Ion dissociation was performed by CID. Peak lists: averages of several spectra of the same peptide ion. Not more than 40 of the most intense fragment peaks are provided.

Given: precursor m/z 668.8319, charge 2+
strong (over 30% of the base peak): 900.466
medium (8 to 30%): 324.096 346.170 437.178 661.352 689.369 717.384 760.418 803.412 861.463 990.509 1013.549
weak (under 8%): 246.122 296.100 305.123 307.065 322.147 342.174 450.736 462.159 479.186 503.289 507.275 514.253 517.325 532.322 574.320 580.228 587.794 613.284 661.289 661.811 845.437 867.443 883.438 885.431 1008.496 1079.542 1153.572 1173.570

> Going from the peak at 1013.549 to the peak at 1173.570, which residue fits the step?
The step is 160.021; cysteine (C) with carbamidomethylation has residue mass 160.031 and matches it.

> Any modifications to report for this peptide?
Yes - carbamidomethylation on C2.

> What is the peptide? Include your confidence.
#1 YC[+57.0215]LPNGDSGIIK | near certain, 99%

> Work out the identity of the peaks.
y9+ 900.466
b2+ 324.096
y10+ 1013.549
b3+ 437.178
y7+ 689.369
y8+ 803.412
y9++ 450.736
a2+ 296.100
y10++ 507.275
y5+ 517.325
y9-NH3+ 883.438
y11+ 1173.570

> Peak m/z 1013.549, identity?
At m/z 1013.549: y10+, corresponding to the last 10 residues (LPNGDSGIIK), charge 1+.

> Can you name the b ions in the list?
b2 and b3.